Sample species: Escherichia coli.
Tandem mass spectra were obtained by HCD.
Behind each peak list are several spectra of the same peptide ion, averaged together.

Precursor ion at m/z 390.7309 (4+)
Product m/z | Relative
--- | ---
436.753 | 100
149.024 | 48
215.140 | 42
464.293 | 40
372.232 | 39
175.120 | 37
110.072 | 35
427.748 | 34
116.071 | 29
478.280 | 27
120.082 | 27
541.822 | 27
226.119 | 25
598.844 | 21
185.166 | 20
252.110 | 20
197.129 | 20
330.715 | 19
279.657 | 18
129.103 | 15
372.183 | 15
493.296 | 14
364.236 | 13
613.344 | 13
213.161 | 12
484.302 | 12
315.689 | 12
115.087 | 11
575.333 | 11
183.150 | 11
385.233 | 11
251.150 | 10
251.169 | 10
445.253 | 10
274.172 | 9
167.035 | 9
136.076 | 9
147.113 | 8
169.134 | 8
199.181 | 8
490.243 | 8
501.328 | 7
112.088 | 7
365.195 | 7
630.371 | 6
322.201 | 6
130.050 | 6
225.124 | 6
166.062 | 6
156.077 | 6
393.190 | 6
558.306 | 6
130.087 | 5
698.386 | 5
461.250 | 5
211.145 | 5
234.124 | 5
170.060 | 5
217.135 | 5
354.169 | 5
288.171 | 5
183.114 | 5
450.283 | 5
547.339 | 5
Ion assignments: [(175.120, "y1+ +R"), (501.328, "y4+ +VAR"), (251.169, "y4++"), (630.371, "y5+ +E"), (315.689, "y5++"), (372.232, "y6++ +I"), (436.753, "y7++ +E"), (493.296, "y8++ +L"), (541.822, "y9++ +P"), (598.844, "y10++ +N"), (445.253, "y11+++ +H"), (364.236, "b3+ +LLH"), (478.280, "b4+ +N"), (575.333, "b5+ +P"), (288.171, "b5++"), (385.233, "y3-NH3+"), (484.302, "y4-NH3+"), (613.344, "y5-NH3+"), (427.748, "y7-H2O++"), (461.250, "b4-NH3+"), (558.306, "b5-NH3+"), (279.657, "b5-NH3++"), (199.181, "a2+"), (450.283, "a4+"), (547.339, "a5+"), (183.150, "internal-PL-CO"), (211.145, "internal-PL"), (251.150, "internal-LH"), (252.110, "internal-HN"), (354.169, "internal-EIE-H2O"), (365.195, "internal-LHN"), (372.183, "internal-EIE"), (110.072, "H immonium"), (112.088, "R-NH3 immonium")]
Proposed peptides:
1. LLHNPLEIEVARR [99%]
Bonds covered: 9 of 12
Source protein: ATP-dependent RNA helicase RhlE (rhlE, P25888)
Protein positions: 201-213
Taxon: Escherichia coli
Order taken from the database: V10-R12